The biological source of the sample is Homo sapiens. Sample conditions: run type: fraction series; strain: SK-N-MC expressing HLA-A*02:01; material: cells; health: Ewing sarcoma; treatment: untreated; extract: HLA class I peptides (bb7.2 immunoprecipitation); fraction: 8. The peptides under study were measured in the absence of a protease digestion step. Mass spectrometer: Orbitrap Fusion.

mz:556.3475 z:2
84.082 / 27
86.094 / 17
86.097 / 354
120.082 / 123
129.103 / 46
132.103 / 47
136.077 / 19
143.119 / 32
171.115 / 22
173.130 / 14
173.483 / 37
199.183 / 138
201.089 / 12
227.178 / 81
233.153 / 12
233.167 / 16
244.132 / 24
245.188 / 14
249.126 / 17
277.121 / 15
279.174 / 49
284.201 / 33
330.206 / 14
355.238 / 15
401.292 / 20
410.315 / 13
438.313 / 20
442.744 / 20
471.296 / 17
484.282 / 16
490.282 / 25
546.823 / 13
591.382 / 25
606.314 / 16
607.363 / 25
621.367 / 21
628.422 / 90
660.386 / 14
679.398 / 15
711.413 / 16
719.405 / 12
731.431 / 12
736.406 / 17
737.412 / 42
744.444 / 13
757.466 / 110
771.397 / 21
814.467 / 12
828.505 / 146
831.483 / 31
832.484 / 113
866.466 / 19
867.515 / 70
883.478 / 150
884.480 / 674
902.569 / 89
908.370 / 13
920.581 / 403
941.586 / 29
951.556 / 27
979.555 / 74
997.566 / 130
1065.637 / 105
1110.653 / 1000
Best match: GLLAEAGVRLL (0.99)
PTMs: none
Chemical formula: C50H90N14O14
Calculated monoisotopic mass: 1110.6761 Da
Precursor mass error: +3.9 ppm
Explained intensity: 21%
Bonds covered: 7 of 10
Protein: D-3-phosphoglycerate dehydrogenase (PHGDH, O43175)
Species: Homo sapiens
Order not shown by the fragments: G1-L2, A6-V8
Fragment ions:
immonium L/I 86.10
y1 132.10
a2 143.12
b2 171.12
y2 245.19
b3 284.20
b4 355.24
y3 401.29
y9^2 471.30
b5 484.28
y6 628.42
b8 711.41
y7 757.47
y8 828.51
b9 867.52
y9 941.59
Probably co-isolated: LLFERATFL [z=2] - b2 227.18, y2 279.17, y5 607.36, y6 736.41, b7 831.48, y7 883.48